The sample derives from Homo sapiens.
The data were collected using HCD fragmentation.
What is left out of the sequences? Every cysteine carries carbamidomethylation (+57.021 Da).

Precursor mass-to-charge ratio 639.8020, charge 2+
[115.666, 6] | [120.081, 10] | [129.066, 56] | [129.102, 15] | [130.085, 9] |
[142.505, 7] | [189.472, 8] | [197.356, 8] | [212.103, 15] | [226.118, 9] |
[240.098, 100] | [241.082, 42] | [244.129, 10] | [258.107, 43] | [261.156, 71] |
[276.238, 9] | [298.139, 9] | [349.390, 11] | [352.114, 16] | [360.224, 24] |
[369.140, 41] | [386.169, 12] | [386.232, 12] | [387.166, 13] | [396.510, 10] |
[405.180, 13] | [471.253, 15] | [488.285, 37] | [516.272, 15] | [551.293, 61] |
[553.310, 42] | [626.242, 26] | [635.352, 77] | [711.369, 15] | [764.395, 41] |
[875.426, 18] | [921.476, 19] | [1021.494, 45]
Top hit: EQEQEFQVNK (99%)
Modifications: none; Molecular formula: C54H83N15O21; Theoretical neutral mass: 1277.5888 Da; Precursor error: +0.5 ppm; Intensity explained: 67%; Cleavages seen: 6 of 9; From protein: Coiled-coil domain-containing protein 6 (CCDC6, Q16204); Position in protein: 164-173; Organism: Homo sapiens; Order taken from the database: E1-Q2, E3-Q4, N9-K10
Peak identities: y2 (261.16), y3 (360.22), y4 (488.29), y5 (635.35), y6 (764.40), y8 (1021.49), b2 (258.11), y1-H2O (129.10), y1-NH3 (130.09), y2-NH3 (244.13), y4-NH3 (471.25), y7-NH3 (875.43), b2-H2O (240.10), b2-NH3 (241.08), b3-H2O (369.14), b5-H2O (626.24), int QEQ (386.17), int QEF-H2O (387.17), int QEF (405.18), F immonium (120.08)